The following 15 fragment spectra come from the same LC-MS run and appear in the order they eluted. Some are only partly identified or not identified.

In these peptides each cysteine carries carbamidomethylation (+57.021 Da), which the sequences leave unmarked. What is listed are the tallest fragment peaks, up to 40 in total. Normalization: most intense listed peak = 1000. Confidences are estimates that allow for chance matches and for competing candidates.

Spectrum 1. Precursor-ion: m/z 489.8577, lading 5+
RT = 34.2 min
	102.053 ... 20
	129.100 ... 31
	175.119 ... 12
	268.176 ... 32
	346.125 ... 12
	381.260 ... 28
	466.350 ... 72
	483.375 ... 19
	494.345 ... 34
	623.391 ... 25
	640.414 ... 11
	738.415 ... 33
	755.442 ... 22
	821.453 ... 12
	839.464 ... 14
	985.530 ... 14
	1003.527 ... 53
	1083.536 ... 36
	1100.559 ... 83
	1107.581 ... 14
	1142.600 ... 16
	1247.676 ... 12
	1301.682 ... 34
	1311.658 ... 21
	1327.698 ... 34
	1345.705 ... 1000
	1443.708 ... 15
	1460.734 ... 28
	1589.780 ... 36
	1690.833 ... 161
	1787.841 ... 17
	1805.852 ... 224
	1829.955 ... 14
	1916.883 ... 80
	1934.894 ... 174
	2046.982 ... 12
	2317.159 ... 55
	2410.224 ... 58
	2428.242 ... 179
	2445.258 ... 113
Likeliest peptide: KRLIEDTEDWRPRTGTTQSR
Probability: 90%
Alternative assignments: none close
PTMs: none
Bonds covered: 9 of 19
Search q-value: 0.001
Protein's organism: Mus musculus
Peak identities: 175.12 is y1; 268.18 is b2-NH3; 346.13 is internal EDT; 381.26 is b3-NH3; 494.35 is b4-NH3; 623.39 is b5-NH3; 640.41 is b5; 738.42 is b6-NH3; 755.44 is b6; 839.46 is b7-NH3; 985.53 is b8; 1003.53 is y9; 1083.54 is b9-NH3; 1100.56 is b9; 1142.60 is y10-NH3; 1327.70 is y11-H2O; 1345.71 is y11; 1443.71 is y12-NH3; 1460.73 is y12; 1589.78 is y13; 1690.83 is y14; 1787.84 is y15-H2O; 1805.85 is y15; 1916.88 is y16-H2O; 1934.89 is y16; 2317.16 is y19; 2445.26 is precursor

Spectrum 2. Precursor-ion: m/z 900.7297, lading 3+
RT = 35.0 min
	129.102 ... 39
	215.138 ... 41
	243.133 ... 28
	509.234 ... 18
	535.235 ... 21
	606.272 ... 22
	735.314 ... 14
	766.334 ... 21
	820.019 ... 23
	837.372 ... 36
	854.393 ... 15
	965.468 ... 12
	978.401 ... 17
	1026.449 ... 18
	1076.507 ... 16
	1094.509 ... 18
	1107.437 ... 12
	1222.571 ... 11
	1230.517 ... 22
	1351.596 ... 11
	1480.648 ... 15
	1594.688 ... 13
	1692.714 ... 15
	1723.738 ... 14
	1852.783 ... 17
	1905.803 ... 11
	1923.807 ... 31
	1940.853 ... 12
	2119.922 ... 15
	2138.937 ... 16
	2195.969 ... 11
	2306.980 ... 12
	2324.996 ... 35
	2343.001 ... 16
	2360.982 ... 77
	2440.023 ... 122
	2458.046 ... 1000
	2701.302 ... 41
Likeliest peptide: LEPPAQDQEAKEQEENEEAKSGED
Probability: 90%
Alternative assignments: none close
PTMs: none
Bonds covered: 8 of 23
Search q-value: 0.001
Protein's organism: Mus musculus
Peak identities: 215.14 is a2; 243.13 is b2; 509.23 is internal PPAQD; 535.24 is y5; 606.27 is y6; 735.31 is y7; 820.02 is y22^3; 978.40 is y9; 1107.44 is y10; 1692.71 is y15; 2343.00 is y21-H2O; 2360.98 is y21; 2440.02 is y22-H2O; 2458.05 is y22

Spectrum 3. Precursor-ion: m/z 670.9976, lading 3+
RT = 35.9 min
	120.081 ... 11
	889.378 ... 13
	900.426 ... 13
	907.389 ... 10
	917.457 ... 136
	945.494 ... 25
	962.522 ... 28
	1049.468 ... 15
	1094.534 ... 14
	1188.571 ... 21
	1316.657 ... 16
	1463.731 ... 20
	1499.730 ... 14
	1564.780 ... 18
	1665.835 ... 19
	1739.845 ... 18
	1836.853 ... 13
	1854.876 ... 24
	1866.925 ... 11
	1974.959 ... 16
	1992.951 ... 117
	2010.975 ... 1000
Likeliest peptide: RDYEQAGSAAPSVFSRNR
Probability: 90%
Alternative assignments: none close
PTMs: none
Bonds covered: 5 of 17
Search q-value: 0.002
Protein's organism: Mus musculus
Peak identities: 120.08 is imm F; 889.38 is b8-H2O; 907.39 is b8; 945.49 is y8-NH3; 962.52 is y8; 1049.47 is b10; 1739.85 is y16; 1836.85 is b17; 1854.88 is y17; 2010.98 is precursor

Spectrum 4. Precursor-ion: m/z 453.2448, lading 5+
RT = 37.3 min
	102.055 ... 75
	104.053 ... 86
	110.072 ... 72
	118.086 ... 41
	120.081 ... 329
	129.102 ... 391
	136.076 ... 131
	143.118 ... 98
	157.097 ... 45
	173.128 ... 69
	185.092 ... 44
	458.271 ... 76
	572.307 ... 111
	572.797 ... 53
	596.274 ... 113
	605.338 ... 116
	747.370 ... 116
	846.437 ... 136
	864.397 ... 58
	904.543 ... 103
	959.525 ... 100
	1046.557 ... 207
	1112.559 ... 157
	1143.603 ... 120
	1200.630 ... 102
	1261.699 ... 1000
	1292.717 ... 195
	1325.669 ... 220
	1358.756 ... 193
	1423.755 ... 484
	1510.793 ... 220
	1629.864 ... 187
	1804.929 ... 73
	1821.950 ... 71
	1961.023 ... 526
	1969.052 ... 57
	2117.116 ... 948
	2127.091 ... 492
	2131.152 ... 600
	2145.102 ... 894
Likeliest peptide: MPREKPARRVSDSFFRPSV
Probability: 90%
Alternative assignments: none close
PTMs: none
Bonds covered: 7 of 18
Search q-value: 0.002
Protein's organism: Mus musculus
Peak identities: 102.06 is imm E; 104.05 is imm M; 118.09 is y1; 120.08 is imm F; 157.10 is internal PS-CO; 185.09 is internal PS; 458.27 is y4; 605.34 is y5; 1423.76 is b12; 1510.79 is b13; 1804.93 is b15; 1961.02 is b16; 2117.12 is a18; 2127.09 is b18-H2O; 2131.15 is y18; 2145.10 is b18

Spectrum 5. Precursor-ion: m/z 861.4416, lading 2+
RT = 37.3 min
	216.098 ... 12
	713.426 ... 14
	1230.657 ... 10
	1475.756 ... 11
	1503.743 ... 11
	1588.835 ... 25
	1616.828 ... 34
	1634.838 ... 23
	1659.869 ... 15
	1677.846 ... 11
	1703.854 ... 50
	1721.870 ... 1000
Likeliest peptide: SQAGMTGYGRPRQIIS
Probability: 90%
Alternative assignments: none close
PTMs: none
Bonds covered: 5 of 15
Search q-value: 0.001
Protein's organism: Mus musculus
Peak identities: 216.10 is b2; 713.43 is y6; 1230.66 is y11-NH3; 1475.76 is a14; 1503.74 is b14; 1588.84 is a15; 1616.83 is b15; 1634.84 is y15; 1721.87 is precursor

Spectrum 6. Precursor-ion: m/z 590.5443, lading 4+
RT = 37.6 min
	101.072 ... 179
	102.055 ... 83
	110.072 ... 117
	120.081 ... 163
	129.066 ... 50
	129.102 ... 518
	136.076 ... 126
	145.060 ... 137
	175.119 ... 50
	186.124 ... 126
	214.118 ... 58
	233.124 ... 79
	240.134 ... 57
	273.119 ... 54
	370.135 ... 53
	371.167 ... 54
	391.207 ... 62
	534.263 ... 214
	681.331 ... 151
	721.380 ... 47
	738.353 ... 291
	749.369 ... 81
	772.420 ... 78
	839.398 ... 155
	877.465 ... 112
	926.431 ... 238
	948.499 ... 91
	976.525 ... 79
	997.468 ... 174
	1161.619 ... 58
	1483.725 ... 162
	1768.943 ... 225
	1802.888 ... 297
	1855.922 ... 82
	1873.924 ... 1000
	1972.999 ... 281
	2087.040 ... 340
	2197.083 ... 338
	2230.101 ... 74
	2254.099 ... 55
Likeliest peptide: SGQNVAYRPGGFKASTGFGSNTR
Probability: 99%
Alternative assignments: none close
PTMs: none
Bonds covered: 13 of 22
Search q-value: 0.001
Protein's organism: Mus musculus
Peak identities: 101.07 is imm Q; 120.08 is imm F; 136.08 is imm Y; 145.06 is b2; 175.12 is y1; 186.12 is internal NV-CO; 214.12 is internal NV; 273.12 is b3; 370.14 is b4-NH3; 391.21 is internal AYR; 534.26 is y5; 681.33 is y6; 738.35 is y7; 839.40 is y8; 926.43 is y9; 997.47 is y10; 1483.73 is y15; 1802.89 is y17; 1855.92 is y18-H2O; 1873.92 is y18; 1973.00 is y19; 2087.04 is y20; 2197.08 is y21-H2O; 2254.10 is y22-H2O

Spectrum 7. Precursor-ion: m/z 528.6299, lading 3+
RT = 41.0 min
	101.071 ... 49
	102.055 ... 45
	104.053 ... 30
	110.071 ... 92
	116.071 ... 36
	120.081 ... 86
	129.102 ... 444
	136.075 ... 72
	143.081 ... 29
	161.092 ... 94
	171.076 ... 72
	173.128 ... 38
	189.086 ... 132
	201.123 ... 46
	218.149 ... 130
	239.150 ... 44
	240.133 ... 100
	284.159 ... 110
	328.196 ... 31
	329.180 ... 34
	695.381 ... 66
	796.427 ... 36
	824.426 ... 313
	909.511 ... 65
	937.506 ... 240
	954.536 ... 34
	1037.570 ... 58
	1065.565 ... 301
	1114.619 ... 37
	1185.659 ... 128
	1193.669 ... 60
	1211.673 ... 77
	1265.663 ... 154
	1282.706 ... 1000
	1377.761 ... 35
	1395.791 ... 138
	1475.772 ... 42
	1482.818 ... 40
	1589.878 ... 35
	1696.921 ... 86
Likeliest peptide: TSLPAERIQEIQKA
Probability: 90%
Alternative assignments: none close
PTMs: none
Bonds covered: 6 of 13
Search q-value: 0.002
Protein's organism: Mus musculus
Peak identities: 101.07 is imm Q; 102.06 is imm E; 161.09 is a2; 171.08 is b2-H2O; 189.09 is b2; 201.12 is y2-NH3; 218.15 is y2; 284.16 is b3-H2O; 328.20 is y3-H2O; 329.18 is y3-NH3; 695.38 is internal PAERIQ; 1114.62 is y9; 1185.66 is y10; 1282.71 is y11; 1395.79 is y12; 1482.82 is y13

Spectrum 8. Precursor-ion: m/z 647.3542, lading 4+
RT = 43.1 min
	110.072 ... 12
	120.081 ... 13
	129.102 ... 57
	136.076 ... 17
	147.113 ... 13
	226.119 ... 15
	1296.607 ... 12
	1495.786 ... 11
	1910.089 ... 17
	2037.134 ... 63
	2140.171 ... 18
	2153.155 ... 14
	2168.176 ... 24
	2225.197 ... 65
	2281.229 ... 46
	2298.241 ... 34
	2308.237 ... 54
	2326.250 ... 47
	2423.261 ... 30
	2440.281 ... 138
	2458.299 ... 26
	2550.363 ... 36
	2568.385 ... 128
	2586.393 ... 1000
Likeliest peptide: RFEPEKLREGRNIIGLQMGTNK
Probability: 60%
Alternative assignments: none close
Peak identities: 120.08 is imm F; 129.10 is y1-H2O; 147.11 is y1; 1495.79 is b12-NH3; 1910.09 is y17-H2O; 2037.13 is b17; 2140.17 is a18; 2168.18 is b18; 2225.20 is b19; 2298.24 is a20; 2308.24 is b20-H2O; 2326.25 is b20; 2423.26 is b21-NH3; 2440.28 is b21; 2586.39 is precursor

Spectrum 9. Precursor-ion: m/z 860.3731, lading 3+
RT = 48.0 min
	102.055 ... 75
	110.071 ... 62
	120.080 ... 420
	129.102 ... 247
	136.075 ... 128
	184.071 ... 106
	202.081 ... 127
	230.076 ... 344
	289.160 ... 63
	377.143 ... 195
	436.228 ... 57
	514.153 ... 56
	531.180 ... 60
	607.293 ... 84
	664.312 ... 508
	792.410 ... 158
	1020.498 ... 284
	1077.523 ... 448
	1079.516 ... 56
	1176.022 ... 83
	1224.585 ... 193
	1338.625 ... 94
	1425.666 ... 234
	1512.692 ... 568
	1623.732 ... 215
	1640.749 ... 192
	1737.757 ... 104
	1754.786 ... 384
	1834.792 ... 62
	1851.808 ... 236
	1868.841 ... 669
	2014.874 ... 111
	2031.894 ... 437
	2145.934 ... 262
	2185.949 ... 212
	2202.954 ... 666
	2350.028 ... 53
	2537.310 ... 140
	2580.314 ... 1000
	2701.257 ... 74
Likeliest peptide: NDFGNYNNQSSNFGPMKGGNFGGR
Probability: 99%
Alternative assignments: none close
PTMs: none
Bonds covered: 18 of 23
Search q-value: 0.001
Protein's organism: Mus musculus
Peak identities: 120.08 is imm F; 136.08 is imm Y; 202.08 is a2; 230.08 is b2; 289.16 is y3; 377.14 is b3; 436.23 is y4; 531.18 is b5-NH3; 607.29 is y6; 664.31 is y7; 792.41 is y8; 1020.50 is y10; 1077.52 is y11; 1224.59 is y12; 1338.63 is y13; 1425.67 is y14; 1512.69 is y15; 1623.73 is y16-NH3; 1640.75 is y16; 1737.76 is y17-NH3; 1754.79 is y17; 1851.81 is y18-NH3; 1868.84 is y18; 2014.87 is y19-NH3; 2031.89 is y19; 2145.93 is y20; 2185.95 is y21-NH3; 2202.95 is y21; 2350.03 is y22

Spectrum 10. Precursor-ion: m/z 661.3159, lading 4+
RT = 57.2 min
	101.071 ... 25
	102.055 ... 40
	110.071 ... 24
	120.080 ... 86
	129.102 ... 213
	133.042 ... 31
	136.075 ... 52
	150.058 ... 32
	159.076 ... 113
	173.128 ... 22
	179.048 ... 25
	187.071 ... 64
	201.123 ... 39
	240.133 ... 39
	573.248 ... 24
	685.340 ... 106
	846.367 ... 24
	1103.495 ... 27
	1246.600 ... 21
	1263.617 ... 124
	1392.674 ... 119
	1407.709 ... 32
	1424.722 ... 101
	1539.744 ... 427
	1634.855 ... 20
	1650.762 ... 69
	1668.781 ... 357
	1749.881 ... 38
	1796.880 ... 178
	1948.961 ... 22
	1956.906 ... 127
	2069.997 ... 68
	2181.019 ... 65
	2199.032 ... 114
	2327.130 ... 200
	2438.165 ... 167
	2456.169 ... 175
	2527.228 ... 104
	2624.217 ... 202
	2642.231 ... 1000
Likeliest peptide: DAEKELCKEFENQVRNGRLFC
Probability: 99%
Alternative assignments: none close
PTMs: only the fixed ones
Bonds covered: 11 of 20
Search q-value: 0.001
Protein's organism: Mus musculus
Peak identities: 101.07 is imm Q; 102.06 is imm E; 120.08 is imm F; 133.04 is imm C(cam); 159.08 is a2; 179.05 is y1; 187.07 is b2; 573.25 is b5; 846.37 is b7; 1103.50 is b9; 1246.60 is y10-NH3; 1392.67 is y11; 1539.74 is y12; 1650.76 is y13-H2O; 1668.78 is y13; 1796.88 is y14; 1956.91 is y15; 2070.00 is y16; 2181.02 is y17-H2O; 2199.03 is y17; 2327.13 is y18; 2438.17 is y19-H2O; 2456.17 is y19; 2527.23 is y20; 2642.23 is precursor

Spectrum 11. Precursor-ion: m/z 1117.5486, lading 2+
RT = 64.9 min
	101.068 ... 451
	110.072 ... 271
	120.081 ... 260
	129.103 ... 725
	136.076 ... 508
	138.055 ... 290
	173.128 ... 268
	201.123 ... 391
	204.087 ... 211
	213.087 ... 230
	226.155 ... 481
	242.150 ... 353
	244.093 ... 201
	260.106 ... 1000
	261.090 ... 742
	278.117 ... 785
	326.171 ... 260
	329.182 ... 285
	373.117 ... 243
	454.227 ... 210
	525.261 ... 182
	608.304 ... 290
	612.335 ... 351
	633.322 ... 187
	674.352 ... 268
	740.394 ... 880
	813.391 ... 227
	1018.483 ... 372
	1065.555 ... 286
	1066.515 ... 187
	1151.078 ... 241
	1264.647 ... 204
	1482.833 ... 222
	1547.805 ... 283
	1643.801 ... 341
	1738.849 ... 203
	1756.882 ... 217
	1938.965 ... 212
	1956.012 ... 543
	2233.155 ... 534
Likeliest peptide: YDPKLGTDQPLDQATISLQM
Probability: 90%
Alternative assignments: none close
PTMs: none
Bonds covered: 6 of 19
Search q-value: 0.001
Protein's organism: Mus musculus
Peak identities: 136.08 is imm Y; 260.11 is y2-H2O; 261.09 is b2-H2O; 278.12 is y2; 326.17 is internal PLD; 329.18 is internal SLQ; 612.34 is internal PKLGTD; 674.35 is b6; 813.39 is b15-H2O^2; 1018.48 is b9; 1643.80 is b15; 1738.85 is b16-H2O; 1756.88 is b16; 1938.97 is b18-H2O; 1956.01 is y18

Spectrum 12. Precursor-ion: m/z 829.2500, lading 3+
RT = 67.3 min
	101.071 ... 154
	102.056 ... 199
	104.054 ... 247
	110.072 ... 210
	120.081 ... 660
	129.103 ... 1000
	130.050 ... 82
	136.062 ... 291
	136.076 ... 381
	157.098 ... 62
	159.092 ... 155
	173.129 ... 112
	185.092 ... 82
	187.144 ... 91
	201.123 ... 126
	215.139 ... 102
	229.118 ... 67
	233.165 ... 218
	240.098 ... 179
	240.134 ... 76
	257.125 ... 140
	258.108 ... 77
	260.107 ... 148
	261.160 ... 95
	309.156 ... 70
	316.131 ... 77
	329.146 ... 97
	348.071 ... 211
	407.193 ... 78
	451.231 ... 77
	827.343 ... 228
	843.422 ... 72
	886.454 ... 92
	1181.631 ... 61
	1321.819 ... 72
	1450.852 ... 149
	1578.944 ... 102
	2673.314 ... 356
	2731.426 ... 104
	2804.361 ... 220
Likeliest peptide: KKKKPLKLGPIKKKELKRLVL
Probability: 60%
Alternative assignments: none close
Peak identities: 102.06 is imm E; 129.10 is b2^2

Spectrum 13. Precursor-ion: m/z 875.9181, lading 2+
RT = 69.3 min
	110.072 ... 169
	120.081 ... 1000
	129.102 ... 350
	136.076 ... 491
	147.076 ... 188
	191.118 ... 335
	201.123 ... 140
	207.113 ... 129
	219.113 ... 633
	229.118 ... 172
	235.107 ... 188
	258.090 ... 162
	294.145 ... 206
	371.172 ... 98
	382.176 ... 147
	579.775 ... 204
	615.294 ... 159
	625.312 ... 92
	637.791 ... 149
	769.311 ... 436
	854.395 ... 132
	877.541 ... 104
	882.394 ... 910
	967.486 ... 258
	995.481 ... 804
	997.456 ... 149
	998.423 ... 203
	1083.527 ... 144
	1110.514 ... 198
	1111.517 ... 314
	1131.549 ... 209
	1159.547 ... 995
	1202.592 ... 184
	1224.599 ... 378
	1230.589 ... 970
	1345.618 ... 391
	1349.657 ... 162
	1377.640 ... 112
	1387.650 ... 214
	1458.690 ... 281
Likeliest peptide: IDPCLCTHLIYAFAG
Probability: 90%
Alternative assignments: none close
PTMs: only the fixed ones
Bonds covered: 4 of 14
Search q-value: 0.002
Peak identities: 110.07 is imm H; 120.08 is imm F; 136.08 is imm Y; 147.08 is y2; 201.12 is a2; 229.12 is b2; 294.15 is y3; 371.17 is internal PCL; 382.18 is internal YAF; 769.31 is internal PCLCTH; 1110.51 is b9

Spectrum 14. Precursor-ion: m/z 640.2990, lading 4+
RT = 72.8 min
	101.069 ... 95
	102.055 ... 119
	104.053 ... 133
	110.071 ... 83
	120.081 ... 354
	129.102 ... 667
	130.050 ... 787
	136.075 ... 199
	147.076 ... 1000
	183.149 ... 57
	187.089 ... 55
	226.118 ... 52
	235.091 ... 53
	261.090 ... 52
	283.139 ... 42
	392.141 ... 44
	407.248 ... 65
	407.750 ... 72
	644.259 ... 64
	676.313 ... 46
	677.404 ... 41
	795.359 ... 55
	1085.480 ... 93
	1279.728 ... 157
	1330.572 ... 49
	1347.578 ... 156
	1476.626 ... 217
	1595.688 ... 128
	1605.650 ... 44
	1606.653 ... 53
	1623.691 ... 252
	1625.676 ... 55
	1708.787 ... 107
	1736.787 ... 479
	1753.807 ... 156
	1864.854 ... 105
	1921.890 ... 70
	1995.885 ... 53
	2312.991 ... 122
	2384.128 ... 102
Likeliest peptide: GDKNNDGRIDFDEFLKMMEGVQ
Probability: 90%
Alternative assignments: none close
PTMs: none
Bonds covered: 10 of 21
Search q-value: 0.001
Protein's organism: Mus musculus
Peak identities: 101.07 is imm Q; 102.06 is imm E; 104.05 is imm M; 120.08 is imm F; 130.05 is y1-NH3; 147.08 is y1; 261.09 is internal ME; 283.14 is b3-H2O; 392.14 is internal FDE; 644.26 is b6; 1085.48 is b10; 1330.57 is b12-NH3; 1347.58 is b12; 1476.63 is b13; 1595.69 is a14; 1605.65 is b14-H2O; 1606.65 is b14-NH3; 1623.69 is b14; 1708.79 is a15; 1736.79 is b15; 1864.85 is b16; 1995.89 is b17; 2312.99 is b20

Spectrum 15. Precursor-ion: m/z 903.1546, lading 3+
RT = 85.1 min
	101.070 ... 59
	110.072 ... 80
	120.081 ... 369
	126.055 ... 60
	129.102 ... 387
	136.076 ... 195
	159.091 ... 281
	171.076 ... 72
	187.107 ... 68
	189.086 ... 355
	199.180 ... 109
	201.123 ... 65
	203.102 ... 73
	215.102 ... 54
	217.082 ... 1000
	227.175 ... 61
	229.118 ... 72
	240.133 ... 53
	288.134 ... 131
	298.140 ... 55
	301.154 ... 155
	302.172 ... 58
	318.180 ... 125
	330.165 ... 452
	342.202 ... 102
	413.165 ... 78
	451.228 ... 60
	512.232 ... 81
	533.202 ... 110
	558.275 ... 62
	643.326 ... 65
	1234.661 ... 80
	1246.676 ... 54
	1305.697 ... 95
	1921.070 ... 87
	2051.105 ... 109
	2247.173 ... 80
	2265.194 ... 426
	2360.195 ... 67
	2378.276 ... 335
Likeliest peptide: SEILDVESVLAATKLDKESFLTWL
Probability: 90%
Alternative assignments: none close
PTMs: none
Bonds covered: 6 of 23
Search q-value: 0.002
Protein's organism: Mus musculus
Peak identities: 120.08 is imm F; 159.09 is imm W; 187.11 is internal SV; 189.09 is a2; 199.18 is internal IL-CO; 201.12 is internal LD-CO; 215.10 is internal DV; 217.08 is b2; 227.18 is internal IL; 229.12 is internal LD; 288.13 is internal TW; 302.17 is a3; 318.18 is y2; 330.17 is b3; 342.20 is internal ILD; 558.28 is b5; 2051.11 is y18; 2247.17 is y20-H2O; 2265.19 is y20; 2378.28 is y21

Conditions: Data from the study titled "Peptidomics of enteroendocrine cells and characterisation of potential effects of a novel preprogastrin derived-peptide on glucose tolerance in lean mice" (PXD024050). Sample source (organism): Mus musculus. Sample preparation did not include digestion with a protease. Instrument for these spectra: Q Exactive.